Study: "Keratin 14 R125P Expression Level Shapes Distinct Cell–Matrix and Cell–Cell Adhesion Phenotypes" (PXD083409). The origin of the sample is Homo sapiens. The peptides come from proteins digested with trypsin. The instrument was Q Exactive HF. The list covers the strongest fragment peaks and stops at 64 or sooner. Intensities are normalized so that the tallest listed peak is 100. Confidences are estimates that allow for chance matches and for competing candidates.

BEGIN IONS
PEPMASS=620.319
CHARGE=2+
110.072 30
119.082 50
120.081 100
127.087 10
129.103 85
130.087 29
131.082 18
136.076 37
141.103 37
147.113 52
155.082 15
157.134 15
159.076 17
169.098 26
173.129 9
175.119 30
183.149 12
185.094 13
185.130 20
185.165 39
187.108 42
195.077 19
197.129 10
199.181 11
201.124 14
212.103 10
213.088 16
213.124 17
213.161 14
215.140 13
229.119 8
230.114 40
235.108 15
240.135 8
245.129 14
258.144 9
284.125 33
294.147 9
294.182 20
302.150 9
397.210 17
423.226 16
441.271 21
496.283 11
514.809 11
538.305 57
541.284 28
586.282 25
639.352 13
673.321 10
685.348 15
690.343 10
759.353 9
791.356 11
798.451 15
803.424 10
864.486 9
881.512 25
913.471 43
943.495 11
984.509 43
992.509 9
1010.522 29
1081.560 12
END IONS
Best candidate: ASPADLVYFEK [99%]
PTMs: none; Calculated monoisotopic mass: 1238.6183 Da; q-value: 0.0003; From protein: Protein Wnt-10a (WNT10A, Q9GZT5); Protein positions: 331-341; Species: Homo sapiens; Measured neutral mass: 1238.623 Da
Assignments:
  120.081 imm(F)
  129.103 y1-H2O
  130.087 y1-NH3
  131.082 a2
  136.076 imm(Y)
  147.113 y1
  159.076 b2
  258.144 y2-H2O
  284.125 PAD internal
  397.210 PADL internal
  423.226 y3
  541.284 y9^2
  798.451 y6
  913.471 y7
  984.509 y8
  1081.560 y9